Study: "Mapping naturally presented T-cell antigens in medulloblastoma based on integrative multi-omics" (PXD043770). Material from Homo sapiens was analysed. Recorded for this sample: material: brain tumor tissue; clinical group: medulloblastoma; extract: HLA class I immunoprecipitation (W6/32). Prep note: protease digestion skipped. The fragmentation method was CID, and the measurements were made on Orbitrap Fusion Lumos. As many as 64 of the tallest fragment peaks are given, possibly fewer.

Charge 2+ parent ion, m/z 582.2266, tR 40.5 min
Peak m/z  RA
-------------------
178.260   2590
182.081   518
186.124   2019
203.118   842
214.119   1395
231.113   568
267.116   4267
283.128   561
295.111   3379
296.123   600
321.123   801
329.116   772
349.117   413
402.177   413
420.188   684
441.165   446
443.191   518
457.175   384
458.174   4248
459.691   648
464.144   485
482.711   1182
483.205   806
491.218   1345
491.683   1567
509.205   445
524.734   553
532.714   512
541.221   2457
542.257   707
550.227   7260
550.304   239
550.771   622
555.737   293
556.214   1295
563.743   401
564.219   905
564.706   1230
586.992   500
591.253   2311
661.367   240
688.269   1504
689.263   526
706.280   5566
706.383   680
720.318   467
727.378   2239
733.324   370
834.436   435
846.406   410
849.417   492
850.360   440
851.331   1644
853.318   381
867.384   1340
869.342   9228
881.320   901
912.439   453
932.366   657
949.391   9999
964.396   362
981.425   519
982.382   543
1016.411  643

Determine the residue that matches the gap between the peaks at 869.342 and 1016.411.
The separation is 147.069, consistent with phenylalanine (F) at residue mass 147.068.

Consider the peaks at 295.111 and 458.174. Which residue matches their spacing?
A difference of 163.063 is observed; it matches tyrosine (Y), residue mass 163.063.

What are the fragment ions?
y1 +Y at 182.081, y2 +T at 283.128, y3 +H at 420.188, y5 +GN at 591.253, y6 +D at 706.280, y7 +Y at 869.342, y8 +F at 1016.411, b2 +M(+15.99)F at 295.111, b3 +Y at 458.174, b7 at 881.320, b7(2+) at 441.165, y3-18 at 402.177, y6-18 at 688.269, y7-18 at 851.331, b2-64 at 231.113, b4-64 at 509.205, a2 at 267.116, parent-64(2+) at 550.227

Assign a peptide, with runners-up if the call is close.
1. M(+15.99)FYDGNHTY (0.99)

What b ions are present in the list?
b2, b3 and b7.

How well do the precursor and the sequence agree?
Error -0.3 ppm vs. calculated m/z 582.2268.

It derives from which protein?
Disintegrin and metalloproteinase domain-containing protein 22 (ADAM22, Q9P0K1), residues 160 to 168.

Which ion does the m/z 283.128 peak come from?
At m/z 283.128 the ion is y2, which denotes the last 2 residues (TY), charge 1+.